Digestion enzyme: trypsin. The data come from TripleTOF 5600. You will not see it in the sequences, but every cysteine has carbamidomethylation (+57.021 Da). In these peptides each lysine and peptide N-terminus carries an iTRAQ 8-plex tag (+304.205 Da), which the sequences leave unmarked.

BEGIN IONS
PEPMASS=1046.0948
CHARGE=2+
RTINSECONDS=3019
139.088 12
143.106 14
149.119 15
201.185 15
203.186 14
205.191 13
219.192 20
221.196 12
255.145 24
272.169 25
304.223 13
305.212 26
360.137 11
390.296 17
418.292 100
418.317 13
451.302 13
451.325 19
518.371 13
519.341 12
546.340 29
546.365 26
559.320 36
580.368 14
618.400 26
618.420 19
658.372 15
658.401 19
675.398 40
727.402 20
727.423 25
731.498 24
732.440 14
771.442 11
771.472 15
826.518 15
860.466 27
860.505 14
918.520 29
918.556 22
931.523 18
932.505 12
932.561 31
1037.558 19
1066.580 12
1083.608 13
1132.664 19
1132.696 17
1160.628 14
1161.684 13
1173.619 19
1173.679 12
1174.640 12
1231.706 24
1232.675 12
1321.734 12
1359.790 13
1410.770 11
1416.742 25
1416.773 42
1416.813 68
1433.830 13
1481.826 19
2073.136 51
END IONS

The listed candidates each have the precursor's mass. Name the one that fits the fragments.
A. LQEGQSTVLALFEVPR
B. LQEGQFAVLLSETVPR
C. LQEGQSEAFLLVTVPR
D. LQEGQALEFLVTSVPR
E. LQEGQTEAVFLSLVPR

LQEGQALEFLVTSVPR, choice D. b and y ions matched to peaks: 8 for A, 8 for B, 8 for C, 14 for D and 8 for E.

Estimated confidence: very strong
Fragment annotation:
m/z 272.17: y2 +PR
m/z 559.32: y5 +TSV
m/z 658.40: y6 +V
m/z 771.47: y7 +L
m/z 918.56: y8 +F
m/z 1231.71: y11 +ALE
m/z 1359.79: y12 +Q
m/z 1416.77: y13 +G
m/z 418.29: b1 +L
m/z 546.37: b2 +Q
m/z 675.40: b3 +E
m/z 860.47: b5 +GQ
m/z 931.52: b6 +A
m/z 1173.62: b8 +LE
m/z 255.15: y2-NH3
m/z 658.37: b3-NH3
m/z 390.30: a1
m/z 1037.56: prec-NH3 2+
m/z 305.21: tag ion